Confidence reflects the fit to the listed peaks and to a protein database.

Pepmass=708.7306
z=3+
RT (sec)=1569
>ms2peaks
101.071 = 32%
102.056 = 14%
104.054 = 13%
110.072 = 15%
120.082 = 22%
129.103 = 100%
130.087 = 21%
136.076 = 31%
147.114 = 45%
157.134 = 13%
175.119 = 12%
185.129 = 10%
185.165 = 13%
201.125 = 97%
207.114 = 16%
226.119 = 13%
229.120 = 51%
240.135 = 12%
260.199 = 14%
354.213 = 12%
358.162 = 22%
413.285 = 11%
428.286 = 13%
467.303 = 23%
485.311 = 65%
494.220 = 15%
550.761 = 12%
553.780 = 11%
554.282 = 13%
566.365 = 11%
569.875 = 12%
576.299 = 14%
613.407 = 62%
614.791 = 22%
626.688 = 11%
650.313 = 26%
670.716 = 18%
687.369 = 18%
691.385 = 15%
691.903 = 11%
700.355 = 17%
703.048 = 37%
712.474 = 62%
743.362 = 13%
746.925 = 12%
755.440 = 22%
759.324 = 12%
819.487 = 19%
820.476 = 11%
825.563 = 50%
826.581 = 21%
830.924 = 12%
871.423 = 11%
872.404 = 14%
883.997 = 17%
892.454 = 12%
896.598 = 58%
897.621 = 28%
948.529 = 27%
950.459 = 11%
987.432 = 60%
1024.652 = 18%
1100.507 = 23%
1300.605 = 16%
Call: DLEEKQEDLQALVKGPALK
Estimated probability: 99%
Lower-ranked matches: none found
Modifications: none
Chemical formula: C93H158N24O32
Precursor mass error: +10.6 ppm
Explained intensity: 70%
Species: Acididesulfobacillus acetoxydans
Residues the ladder does not order: D1-L2, P16-A17
Fragment assignments: y1+ (147.114), y2+ (260.199), y4+ (428.286), y5+ (485.311), y6+ (613.407), y7+ (712.474), y8+ (825.563), y8++ (413.285), y9+ (896.598), y10+ (1024.652), y14++ (755.440), y15++ (819.487), y17++ (948.529), b2+ (229.120), b3+ (358.162), b6+ (743.362), b7+ (872.404), b8+ (987.432), b8++ (494.220), b9+ (1100.507), b9++ (550.761), b10++ (614.791), b11++ (650.313), y1-H2O+ (129.103), y1-NH3+ (130.087), y14-NH3++ (746.925), a2+ (201.125), prec-NH3+++ (703.048), internal AL-CO (157.134), internal AL (185.129), internal GPA (226.119), internal KGPA (354.213), Imm-Q (101.071), Imm-E (102.056)

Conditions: Biological source: Acididesulfobacillus acetoxydans. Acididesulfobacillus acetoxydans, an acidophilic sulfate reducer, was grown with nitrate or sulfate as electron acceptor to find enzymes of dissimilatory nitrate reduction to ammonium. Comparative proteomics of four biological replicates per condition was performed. Recorded for this sample: strain: DSM 29876; material: cells; medium: anoxic basal medium with glycerol and yeast extract; time: mid-exponential phase; treatment: sulfate as electron acceptor (20 mM sulfate). The peptides result from digestion with trypsin. Instrument = Orbitrap Exploris 480; fragmentation = HCD.